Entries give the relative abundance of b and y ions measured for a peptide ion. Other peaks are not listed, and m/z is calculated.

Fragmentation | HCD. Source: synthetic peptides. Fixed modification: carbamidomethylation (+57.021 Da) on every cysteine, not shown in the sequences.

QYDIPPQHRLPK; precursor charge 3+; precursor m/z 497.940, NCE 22
147.113	2	y1
244.166	2	y2
292.129	1	b2
438.264	4	y7++
486.791	100	y8++
543.333	6	y9++
600.846	16	y10++
650.410	1	y5
673.354	1	b11++
682.378	4	y11++

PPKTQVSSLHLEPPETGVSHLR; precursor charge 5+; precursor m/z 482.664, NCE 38
175.119	61	y1
195.113	18	b2
213.135	23	y3++
256.651	19	y4++
288.203	29	y2
323.208	8	b3
359.201	27	b10+++
364.865	14	y10+++
385.219	8	y7++
396.896	9	b11+++
425.262	34	y3
439.910	31	b12+++
472.261	51	b13+++
498.267	28	y9++
504.612	12	b14+++
512.294	100	y4
538.298	51	b10++
546.793	42	y10++
581.309	6	b16+++
594.840	12	b11++
611.362	19	y5
659.362	42	b12++
668.384	55	y6
707.888	28	b13++
769.432	43	y7
825.446	10	b8
898.474	21	y8
938.531	10	b9
995.527	25	y9
1092.580	7	y10

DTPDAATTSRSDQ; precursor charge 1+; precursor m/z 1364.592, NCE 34
147.076	1	y1
349.135	1	y3
500.199	5	b5
505.237	3	y4
571.236	3	b6
592.269	5	y5
672.284	3	b7
693.316	4	y6
794.364	3	y7
865.401	4	y8
936.438	100	y9
1016.464	7	b10
1051.465	4	y10
1103.496	16	b11
1148.518	10	y11
1218.523	53	b12
1249.566	68	y12

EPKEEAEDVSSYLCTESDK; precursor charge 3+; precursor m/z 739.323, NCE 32
147.113	5	y1
262.140	5	y2
349.172	18	y3
370.150	1	y6++
426.692	5	y7++
464.698	2	b8++
478.214	10	y4
484.240	1	b4
508.224	5	y8++
514.233	1	b9++
557.749	1	b10++
579.262	20	y5
684.320	4	b6
702.303	5	y12++
739.293	100	y6
813.362	1	b7
852.377	46	y7
928.389	20	b8
1015.440	21	y8
1027.458	5	b9
1102.472	21	y9
1114.490	1	b10
1189.504	25	y10
1201.522	1	b11

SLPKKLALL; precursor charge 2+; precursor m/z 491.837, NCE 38
132.102	46	y1
201.123	37	b2
245.186	28	y2
391.779	100	y7++
557.402	36	y5
685.497	43	y6
738.487	9	b7
782.550	61	y7

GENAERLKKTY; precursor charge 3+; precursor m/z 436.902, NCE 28
182.081	3	y1
187.071	17	b2
283.129	7	y2
301.114	2	b3
372.151	1	b4
404.756	3	y6++
411.224	3	y3
469.277	7	y7++
504.795	19	y8++
513.788	2	b9++
539.319	2	y4
561.817	100	y9++
564.312	3	b10++
626.338	2	y10++
898.474	1	b8

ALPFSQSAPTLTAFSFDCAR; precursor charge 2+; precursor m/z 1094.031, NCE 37
175.119	20	y1
185.128	7	b2
246.156	5	y2
282.181	6	b3
406.187	79	y3
521.214	9	y4
668.282	5	y5
755.314	15	y6
902.383	10	y7
973.420	18	y8
1074.467	24	y9
1187.551	11	y10
1288.599	10	y11
1385.652	100	y12
1456.689	19	y13
1543.721	21	y14

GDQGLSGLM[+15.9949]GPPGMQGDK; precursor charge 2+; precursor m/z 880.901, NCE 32
147.113	9	y1
173.056	5	b2
262.140	7	y2
319.161	23	y3
358.136	29	b4
447.220	9	y4
578.260	8	y5
635.282	4	y6
732.334	43	y7
829.387	78	y8
886.409	100	y9
1033.444	35	y10
1146.528	8	y11
1203.550	28	y12
1290.582	49	y13

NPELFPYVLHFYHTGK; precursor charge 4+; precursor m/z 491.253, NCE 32
147.113	16	y1
204.134	26	y2
212.103	47	b2
221.624	5	y4++
297.149	8	y7+++
305.182	43	y3
334.843	6	y8+++
341.146	42	b3
376.690	11	y6++
442.241	28	y4
445.219	100	y7++
454.230	53	b4
454.572	91	y11+++
501.761	58	y8++
503.594	11	y12+++
551.296	63	y9++
601.298	29	b5
605.304	38	y5
632.827	70	y10++
681.354	79	y11++
698.351	8	b6
752.373	77	y6
754.888	9	y12++
889.432	54	y7
1002.516	28	y8
1101.584	12	y9
1264.647	4	y10

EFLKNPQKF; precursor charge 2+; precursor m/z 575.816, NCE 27
166.086	28	y1
277.118	93	b2
294.181	100	y2
381.219	12	y6++
390.202	20	b3
422.240	5	y3
437.761	39	y7++
493.277	33	b8++
511.295	48	y8++
518.297	10	b4
519.293	83	y4
632.340	47	b5
633.336	83	y5
729.393	8	b6
761.430	83	y6
857.452	63	b7
874.515	86	y7
985.547	5	b8

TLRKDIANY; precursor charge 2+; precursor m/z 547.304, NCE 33
182.081	62	y1
215.139	8	b2
296.124	28	y2
307.685	11	b5++
364.227	13	b6++
371.240	11	b3
399.745	28	b7++
456.767	29	b8++
499.335	5	b4
614.362	64	b5
727.446	42	b6
798.483	100	b7
879.468	4	y7
912.526	29	b8

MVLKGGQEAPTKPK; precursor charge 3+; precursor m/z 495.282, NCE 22
147.113	3	y1
231.116	33	b2
244.166	4	y2
285.684	32	y5++
321.203	14	y6++
344.200	3	b3
357.702	4	b7++
372.261	1	y3
385.724	2	y7++
422.223	43	b8++
457.742	35	b9++
473.308	3	y4
506.775	5	y10++
570.361	98	y5
570.822	8	y11++
586.338	1	b6
620.840	1	b12++
627.364	100	y12++
641.398	7	y6
669.366	1	b13++
676.898	37	y13++
714.397	3	b7
770.441	3	y7
843.439	16	b8
914.476	7	b9
1012.542	1	y10

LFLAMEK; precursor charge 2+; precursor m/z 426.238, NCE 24
147.113	3	y1
261.160	31	b2
276.155	5	y2
296.162	1	y5++
369.696	1	y6++
374.244	3	b3
407.196	9	y3
478.233	23	y4
591.317	100	y5
738.385	43	y6